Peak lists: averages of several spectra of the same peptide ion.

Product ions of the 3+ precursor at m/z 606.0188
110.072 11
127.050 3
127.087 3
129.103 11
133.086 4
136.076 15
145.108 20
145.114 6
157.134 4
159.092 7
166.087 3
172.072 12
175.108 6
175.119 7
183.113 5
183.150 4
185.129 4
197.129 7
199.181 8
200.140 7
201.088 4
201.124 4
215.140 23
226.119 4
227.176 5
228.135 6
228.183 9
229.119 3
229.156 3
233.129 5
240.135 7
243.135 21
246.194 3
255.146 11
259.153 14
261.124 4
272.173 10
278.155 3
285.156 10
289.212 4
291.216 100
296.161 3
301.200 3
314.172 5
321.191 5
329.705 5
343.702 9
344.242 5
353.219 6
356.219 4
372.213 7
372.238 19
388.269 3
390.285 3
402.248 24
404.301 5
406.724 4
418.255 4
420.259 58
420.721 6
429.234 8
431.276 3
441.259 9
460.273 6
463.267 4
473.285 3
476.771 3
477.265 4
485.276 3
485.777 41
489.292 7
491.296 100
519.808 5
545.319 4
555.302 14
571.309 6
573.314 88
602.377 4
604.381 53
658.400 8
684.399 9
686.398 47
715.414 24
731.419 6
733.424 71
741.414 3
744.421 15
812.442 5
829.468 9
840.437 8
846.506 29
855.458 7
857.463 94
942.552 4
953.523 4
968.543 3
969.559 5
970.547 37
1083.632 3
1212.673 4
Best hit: [iTRAQ4plex]-NISNIGNLIEIAEK[iTRAQ4plex]
Est. probability: 99%
Molecular formula: C74[13C]6H138N20[15N]2O25
Share of listed intensity explained: 73%
Residues whose order the peaks leave open: S3-N4, G6-N7
Peak annotations:
145.108  tag ion
157.134  internal-IA-CO
172.072  internal-GN
183.113  internal-IS-H2O
185.129  internal-IA
199.181  internal-LI-CO
200.140  internal-NI-CO
201.088  internal-AE
201.124  internal-IS
215.140  internal-IE-CO
227.176  internal-LI
228.135  internal-NI
243.135  internal-IE
259.153  b1
285.156  internal-NIG
291.216  y1
296.161  internal-EIA-H2O
314.172  internal-EIA
344.242  a2
356.219  internal-LIE
372.238  b2
402.248  y2-H2O
420.259  y2
431.276  a3
441.259  b3-H2O
473.285  y3-H2O
491.296  y3
545.319  a4
555.302  b4-H2O
573.314  b4
604.381  y4
658.400  a5
686.398  b5
715.414  y5-H2O
733.424  y5
829.468  a7
840.437  b7-NH3
846.506  y6
857.463  b7
942.552  a8
953.523  b8-NH3
970.547  b8
1083.632  b9
1212.673  b10

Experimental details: This one is from Plasmodium falciparum. Ion dissociation was performed by HCD.